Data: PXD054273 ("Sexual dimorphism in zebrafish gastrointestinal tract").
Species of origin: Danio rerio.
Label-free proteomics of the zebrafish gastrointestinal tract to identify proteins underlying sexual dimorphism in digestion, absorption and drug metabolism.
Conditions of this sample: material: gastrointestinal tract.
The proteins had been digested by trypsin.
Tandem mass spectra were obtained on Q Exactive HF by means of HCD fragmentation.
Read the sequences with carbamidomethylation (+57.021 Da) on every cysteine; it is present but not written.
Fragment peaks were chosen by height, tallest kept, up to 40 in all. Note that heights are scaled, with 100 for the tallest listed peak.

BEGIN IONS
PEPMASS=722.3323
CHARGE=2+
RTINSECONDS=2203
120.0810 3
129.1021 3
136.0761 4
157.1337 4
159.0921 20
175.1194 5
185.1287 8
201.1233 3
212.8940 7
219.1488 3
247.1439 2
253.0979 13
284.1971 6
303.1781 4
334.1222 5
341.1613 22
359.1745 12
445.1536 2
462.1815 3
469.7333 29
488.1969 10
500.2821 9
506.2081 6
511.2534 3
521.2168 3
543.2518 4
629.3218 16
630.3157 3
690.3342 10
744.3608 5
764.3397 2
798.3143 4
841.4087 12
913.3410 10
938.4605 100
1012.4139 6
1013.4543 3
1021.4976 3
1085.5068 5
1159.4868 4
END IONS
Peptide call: ATWM(ox)PPDEPVER
ID confidence: 99%
Runners-up: none
Mods: oxidation on M4
Formula: C63H94N16O21S
Monoisotopic mass: 1442.6500 Da
Error: +0.0 ppm
Intensity explained: 73%
Cleavages seen: 7 of 11
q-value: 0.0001
Source protein: Collagen alpha-1(XII) chain (col12a1b, A0A8M6YUY1)
Protein's organism: Danio rerio
Observed mass: 1442.650 Da
Residues whose order the peaks leave open: A1-W3, P9-E11
Identified fragments:
- y1, 175.1194
- y4, 500.2821
- y5, 629.3218
- y6, 744.3608
- y7, 841.4087
- y8, 938.4605
- y8(2+), 469.7333
- y9, 1085.5068
- y9(2+), 543.2518
- b3, 359.1745
- b4, 506.2081
- y9-64, 1021.4976
- y9-64(2+), 511.2534
- b3-18, 341.1613
- b4-18, 488.1969
- p-64(2+), 690.3342
- int(WM(ox)), 334.1222
- imm(W), 159.0921